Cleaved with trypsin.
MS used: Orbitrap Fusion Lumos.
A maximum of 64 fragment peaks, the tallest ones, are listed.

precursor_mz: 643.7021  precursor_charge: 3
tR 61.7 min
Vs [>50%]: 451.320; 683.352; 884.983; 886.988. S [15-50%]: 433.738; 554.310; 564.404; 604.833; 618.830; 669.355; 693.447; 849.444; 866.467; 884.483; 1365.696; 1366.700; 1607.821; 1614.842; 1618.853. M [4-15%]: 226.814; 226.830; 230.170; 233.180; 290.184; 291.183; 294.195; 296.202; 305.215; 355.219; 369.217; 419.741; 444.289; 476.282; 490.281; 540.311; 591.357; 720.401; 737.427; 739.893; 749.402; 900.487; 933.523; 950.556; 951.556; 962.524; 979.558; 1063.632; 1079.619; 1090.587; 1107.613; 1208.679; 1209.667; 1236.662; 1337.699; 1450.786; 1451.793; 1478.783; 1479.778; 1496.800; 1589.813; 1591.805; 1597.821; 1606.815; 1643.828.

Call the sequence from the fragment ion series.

The 3+ precursor ion, m/z 643.7021, has neutral mass 1928.084 Da.

Stepping through the y ions from the C-terminus, beginning from water plus a proton (19.018):
y1 451.320: +432.302 = K(+304.21)
y2 564.404: +113.084 = L/I
y3 693.447: +129.043 = E
y5 950.556: +257.109 = a gap that may be A + W, or E + Q (this step gives no order)
y6 1063.632: +113.076 = L/I
From the final y ion to the whole peptide (MH+): 865.46 = a gap of unknown composition

Reading the b ions from the N-terminus, with a proton (1.007) as the start:
b? 737.427: +736.420 = a gap of unknown composition
b? 866.467: +129.040 = E
b? 979.558: +113.091 = L/I
b? 1107.613: +128.055 = Q
b? 1236.662: +129.049 = E
b? 1365.696: +129.034 = E
b? 1478.783: +113.087 = L/I
From the final b ion to the whole peptide (MH+ minus water): 432.30 = K(+304.21)

These steps get as far as [736.420]ELQEELK[TMTpro], leaving the gaps open. L stands for leucine or isoleucine, which have the same mass.

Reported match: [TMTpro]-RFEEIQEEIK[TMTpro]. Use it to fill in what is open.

736.420: [TMTpro]-RFE, 736.419 by calculation
Peptide mass: 1928.086 Da (calculated).

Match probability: 0.99
Annotated peaks: whole tag = 305.22, b3++ = 369.22, b4++ = 433.74, y1+ = 451.32, b5++ = 490.28, b6++ = 554.31, y2+ = 564.40, b2-NH3+ = 591.36, b7++ = 618.83, b8++ = 683.35, y3+ = 693.45, b3-NH3+ = 720.40, b3+ = 737.43, b9++ = 739.89, b4-NH3+ = 849.44, b4+ = 866.47, y5-NH3+ = 933.52, y5+ = 950.56, a5+ = 951.56, b5-NH3+ = 962.52, b5+ = 979.56, y6+ = 1063.63, a6+ = 1079.62, b6-NH3+ = 1090.59, b6+ = 1107.61, b7+ = 1236.66, a8+ = 1337.70, b8+ = 1365.70, b8+ 13C = 1366.70, y9-H2O+ = 1450.79, y9-H2O+ 13C = 1451.79, b9+ = 1478.78, b9+ 13C = 1479.78